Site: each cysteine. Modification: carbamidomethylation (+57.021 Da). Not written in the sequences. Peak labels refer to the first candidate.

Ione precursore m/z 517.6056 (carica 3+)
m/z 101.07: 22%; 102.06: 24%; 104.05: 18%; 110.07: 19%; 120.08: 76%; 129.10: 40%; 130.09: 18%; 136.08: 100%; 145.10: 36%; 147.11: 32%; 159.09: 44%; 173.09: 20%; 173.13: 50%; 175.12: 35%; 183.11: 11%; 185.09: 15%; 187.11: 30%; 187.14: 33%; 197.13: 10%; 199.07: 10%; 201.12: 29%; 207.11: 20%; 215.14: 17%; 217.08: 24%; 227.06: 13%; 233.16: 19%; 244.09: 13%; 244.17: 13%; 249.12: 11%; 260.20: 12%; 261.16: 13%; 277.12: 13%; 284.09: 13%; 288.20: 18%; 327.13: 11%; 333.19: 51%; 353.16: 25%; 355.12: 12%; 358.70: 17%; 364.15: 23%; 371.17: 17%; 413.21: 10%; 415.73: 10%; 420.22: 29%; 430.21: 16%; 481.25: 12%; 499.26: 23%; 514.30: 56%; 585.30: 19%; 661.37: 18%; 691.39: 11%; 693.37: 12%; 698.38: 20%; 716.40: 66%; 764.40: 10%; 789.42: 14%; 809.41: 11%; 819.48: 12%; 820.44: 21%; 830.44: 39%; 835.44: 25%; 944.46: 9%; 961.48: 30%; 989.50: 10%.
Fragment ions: 175.12 y(1) | 716.40 y(6) | 358.70 y(6)++ | 830.44 y(7) | 415.73 y(7)++ | 961.48 y(8) | 481.25 y(8)++ | 201.12 b(2) | 944.46 y(8)-NH3 | 183.11 b(2)-H2O | 173.13 a(2) | 364.15 int(SEF) | 102.06 E immonium | 104.05 M immonium | 120.08 F immonium
Putative peptide: LSEFLMNPTTNKR
Reliability: 90%
Monoisotopic mass: 1549.7923 Da
Cleavages seen: 5 of 12
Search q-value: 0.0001
Source protein: Oligomycin sensitivity conferral protein (LOC116305289, A0A6P8IVB4)
Neutral mass: 1549.795 Da
Stretches of unproven order: L1-S2, E3-L5, P8-K12
Apparently also in the isolation window: TAENFYQLATHEK, 3+, precursor 517.92. Ions: 147.11 y(1) | 173.09 b(2) | 413.21 y(3) | 585.30 y(5) | 698.38 y(6) | 989.50 y(8)

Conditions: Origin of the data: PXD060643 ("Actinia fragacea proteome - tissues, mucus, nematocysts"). The sample was sourced from Actinia fragacea. Experimental condition: material: nematocysts; extract: SDT buffer protein extract, trypsin digest. enzyme=trypsin. The data come from Q Exactive HF.